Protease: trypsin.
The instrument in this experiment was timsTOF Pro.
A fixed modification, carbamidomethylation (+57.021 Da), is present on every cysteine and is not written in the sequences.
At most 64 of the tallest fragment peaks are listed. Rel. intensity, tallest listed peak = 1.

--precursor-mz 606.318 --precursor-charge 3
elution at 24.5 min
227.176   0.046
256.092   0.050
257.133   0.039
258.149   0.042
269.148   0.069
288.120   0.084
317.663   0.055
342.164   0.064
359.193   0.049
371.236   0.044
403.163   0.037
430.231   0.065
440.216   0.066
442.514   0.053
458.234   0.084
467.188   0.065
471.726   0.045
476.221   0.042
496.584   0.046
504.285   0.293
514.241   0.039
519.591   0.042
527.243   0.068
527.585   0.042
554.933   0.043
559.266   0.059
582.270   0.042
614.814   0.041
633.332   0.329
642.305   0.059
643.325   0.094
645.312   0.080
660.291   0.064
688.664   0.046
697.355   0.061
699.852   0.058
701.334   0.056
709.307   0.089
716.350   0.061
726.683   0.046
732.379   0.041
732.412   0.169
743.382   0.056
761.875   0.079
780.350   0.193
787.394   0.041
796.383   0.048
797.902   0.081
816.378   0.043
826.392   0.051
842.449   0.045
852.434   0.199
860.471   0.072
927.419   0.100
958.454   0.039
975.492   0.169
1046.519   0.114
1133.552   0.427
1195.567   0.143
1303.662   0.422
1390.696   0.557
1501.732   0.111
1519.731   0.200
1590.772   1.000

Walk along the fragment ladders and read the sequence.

Taking the precursor at m/z 606.318 with its charge of 3+, we get a neutral mass of 1815.932 Da.

Stepping through the y ions from the C-terminus, beginning from water plus a proton (19.018):
y? 504.285: +485.267 = a stretch of undetermined residues
y? 633.332: +129.047 = E
y? 732.412: +99.080 = V
y? 860.471: +128.059 = Q
y? 975.492: +115.021 = D
y? 1046.519: +71.027 = A
y? 1133.552: +87.033 = S
y? 1303.662: +170.110 = a gap that may be A + V, or G + L/I (this step gives no order)
y? 1390.696: +87.034 = S
y? 1519.731: +129.035 = E
y? 1590.772: +71.041 = A
From the last y ion to the intact peptide (MH+): 226.17 = possibly L/I + L/I

b ladder (N-terminus first), start = proton (1.007):
b2 227.176: +226.169 = possibly L/I + L/I
b? 842.449: +615.273 = a stretch of undetermined residues

Reading, N- to C-terminus: [226.169 Da]AES[170.110 Da]SADQVE[485.267 Da] (unresolved stretches are given as masses).

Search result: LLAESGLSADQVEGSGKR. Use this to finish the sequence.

LL accounts for the 226.169 gap (calc. 226.168).
GL accounts for the 170.110 gap (calc. 170.106).
GSGKR accounts for the 485.267 gap (calc. 485.271).
Total: 1815.933 Da calculated, 1815.932 Da from the precursor.

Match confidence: high, 99%
Fragment assignments: 227.176 b2, 288.120 int(AES), 504.285 y5, 614.814 y12-H2O 2+, 633.332 y6, 643.325 y13-H2O 2+, 732.412 y7, 842.449 b9, 852.434 y17 2+, 860.471 y8, 958.454 y9-NH3, 975.492 y9, 1046.519 y10, 1133.552 y11, 1303.662 y13, 1390.696 y14, 1501.732 y15-H2O, 1519.731 y15, 1590.772 y16